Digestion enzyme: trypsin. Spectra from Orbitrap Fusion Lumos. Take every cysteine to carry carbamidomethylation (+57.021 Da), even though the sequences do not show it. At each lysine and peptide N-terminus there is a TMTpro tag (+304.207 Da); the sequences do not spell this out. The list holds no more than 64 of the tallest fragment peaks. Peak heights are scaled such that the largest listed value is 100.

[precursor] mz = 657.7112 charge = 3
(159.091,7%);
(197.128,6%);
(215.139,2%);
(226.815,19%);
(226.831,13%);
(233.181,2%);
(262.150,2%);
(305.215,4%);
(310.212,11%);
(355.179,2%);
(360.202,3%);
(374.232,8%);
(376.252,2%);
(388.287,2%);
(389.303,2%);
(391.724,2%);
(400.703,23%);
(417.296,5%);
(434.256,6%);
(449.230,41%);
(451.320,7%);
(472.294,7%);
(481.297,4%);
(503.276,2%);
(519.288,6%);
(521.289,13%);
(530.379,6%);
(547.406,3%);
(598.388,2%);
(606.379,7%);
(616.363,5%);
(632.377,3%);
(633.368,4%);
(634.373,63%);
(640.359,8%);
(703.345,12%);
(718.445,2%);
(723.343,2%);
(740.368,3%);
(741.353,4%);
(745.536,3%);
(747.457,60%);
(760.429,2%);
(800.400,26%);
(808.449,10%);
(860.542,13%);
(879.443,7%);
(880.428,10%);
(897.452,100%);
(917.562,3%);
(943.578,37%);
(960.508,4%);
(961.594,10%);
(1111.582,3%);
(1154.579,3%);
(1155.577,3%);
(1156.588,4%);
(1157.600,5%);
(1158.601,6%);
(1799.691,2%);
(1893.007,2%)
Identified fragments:
ion	m/z
y9	897.452
b3	634.373
b4	747.457
y9^2	449.230
b6-18	943.578
y8	800.400
y8^2	400.703
b5	860.542
b2	521.289
y7	703.345
y9-17	880.428
b6	961.594
a3	606.379
y9-18	879.443
LT-18 internal	197.128
b1	434.256
b3-18	616.363
tag ion	305.215
y3	360.202
y11	1111.582
y15-18^2	760.429
b2-18	503.276
LT internal	215.139
Sequences that fit:
* ESILLTIPPGSQAGQR, probability 99%
Formula: C80[13C]7H148N22[15N]2O27 | Calculated mass: 1970.1121 Da | Mass error: -0.2 ppm | Cleavages seen: 10 of 15 | Stretches of unproven order: G10-A13, G14-R16